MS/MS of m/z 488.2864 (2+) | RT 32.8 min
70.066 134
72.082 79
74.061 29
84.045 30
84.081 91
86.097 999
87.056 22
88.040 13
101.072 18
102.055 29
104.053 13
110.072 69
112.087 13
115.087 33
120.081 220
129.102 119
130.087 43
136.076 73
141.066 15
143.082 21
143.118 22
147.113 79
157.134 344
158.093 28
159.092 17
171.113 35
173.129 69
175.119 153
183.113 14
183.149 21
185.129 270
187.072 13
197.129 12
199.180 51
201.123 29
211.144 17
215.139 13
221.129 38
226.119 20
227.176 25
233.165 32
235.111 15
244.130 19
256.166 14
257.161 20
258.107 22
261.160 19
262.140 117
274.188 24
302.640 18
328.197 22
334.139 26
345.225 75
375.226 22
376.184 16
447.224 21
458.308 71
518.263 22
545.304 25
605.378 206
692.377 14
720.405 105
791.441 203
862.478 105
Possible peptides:
* LAADFLAVR (prob. 99%)
Chemical formula: C45H74N12O12
Calculated mass: 974.5549 Da
Species: Echinococcus multilocularis
Order taken from the database: none
Marked peaks:
m/z 175.119: y1
m/z 274.188: y2
m/z 345.225: y3
m/z 458.308: y4
m/z 605.378: y5
m/z 720.405: y6
m/z 791.441: y7
m/z 862.478: y8
m/z 185.129: b2
m/z 256.166: b3
m/z 518.263: b5
m/z 158.093: y1-NH3
m/z 257.161: y2-NH3
m/z 328.197: y3-NH3
m/z 157.134: a2
m/z 115.087: int(AA-CO)
m/z 143.082: int(AA)
m/z 143.118: int(AV-CO)
m/z 171.113: int(AV)
m/z 187.072: int(AD)
m/z 233.165: int(FL-CO)
m/z 258.107: int(AAD)
m/z 261.160: int(FL)
m/z 334.139: int(ADF)
m/z 376.184: int(DFL)
m/z 447.224: int(ADFL)
m/z 72.082: Imm-V
m/z 86.097: Imm-L/I
m/z 88.040: Imm-D
m/z 112.087: Imm-R-NH3
m/z 120.081: Imm-F

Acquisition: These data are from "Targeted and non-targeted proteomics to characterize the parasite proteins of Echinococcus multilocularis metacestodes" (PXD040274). The origin of the sample is Echinococcus multilocularis. Experimental condition: material: metacestode vesicle tissue; method: nanoLC C18, Q Exactive, data-dependent label-free. Proteins were cut into peptides with trypsin. Fragmentation = HCD.